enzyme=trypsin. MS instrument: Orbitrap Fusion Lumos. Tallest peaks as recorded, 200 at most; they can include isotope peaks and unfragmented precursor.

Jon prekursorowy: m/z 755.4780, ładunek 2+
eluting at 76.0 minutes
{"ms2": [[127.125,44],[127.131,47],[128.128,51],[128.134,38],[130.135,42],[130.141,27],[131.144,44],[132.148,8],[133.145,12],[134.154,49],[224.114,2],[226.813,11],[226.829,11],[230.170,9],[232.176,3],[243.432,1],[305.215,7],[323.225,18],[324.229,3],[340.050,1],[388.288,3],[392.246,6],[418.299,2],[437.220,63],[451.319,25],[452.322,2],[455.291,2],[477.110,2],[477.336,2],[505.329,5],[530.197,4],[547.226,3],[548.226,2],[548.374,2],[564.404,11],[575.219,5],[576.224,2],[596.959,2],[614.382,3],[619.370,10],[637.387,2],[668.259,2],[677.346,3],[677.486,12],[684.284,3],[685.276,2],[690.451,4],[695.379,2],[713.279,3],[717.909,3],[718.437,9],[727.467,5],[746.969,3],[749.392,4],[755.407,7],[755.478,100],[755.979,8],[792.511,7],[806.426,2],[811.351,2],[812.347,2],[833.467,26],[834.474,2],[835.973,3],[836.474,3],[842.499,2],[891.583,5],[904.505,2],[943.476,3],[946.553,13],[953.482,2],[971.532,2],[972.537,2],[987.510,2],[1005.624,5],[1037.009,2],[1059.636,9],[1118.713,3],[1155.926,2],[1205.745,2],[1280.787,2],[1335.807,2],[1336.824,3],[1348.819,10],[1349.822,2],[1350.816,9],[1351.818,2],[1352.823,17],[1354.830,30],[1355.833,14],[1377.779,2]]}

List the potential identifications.
(+304.21)-SLNVDILK(+304.21)
Match confidence: 0.99

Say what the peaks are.
- 127.125: tag reporter
- 127.131: tag reporter
- 128.128: tag reporter
- 128.134: tag reporter
- 130.135: tag reporter
- 130.141: tag reporter
- 131.144: tag reporter
- 132.148: tag reporter
- 133.145: tag reporter
- 134.154: tag reporter
- 305.215: intact tag
- 392.246: b1
- 451.319: y1
- 452.322: y1 13C
- 477.336: a2
- 505.329: b2
- 564.404: y2
- 619.370: b3
- 677.486: y3
- 718.437: b4
- 746.969: precursor-NH3 2+
- 755.478: precursor 2+
- 755.979: precursor 2+ 13C
- 792.511: y4
- 833.467: b5
- 834.474: b5 13C
- 891.583: y5
- 946.553: b6
- 1005.624: y6
- 1059.636: b7
- 1118.713: y7

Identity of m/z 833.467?
m/z 833.467 corresponds to b5, i.e. the first 5 residues (SLNVD), charge 1+.

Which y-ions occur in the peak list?
y1, y2, y3, y4, y5, y6 and y7.

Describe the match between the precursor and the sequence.
Theoretical m/z = 755.4784, thus error = -0.6 ppm.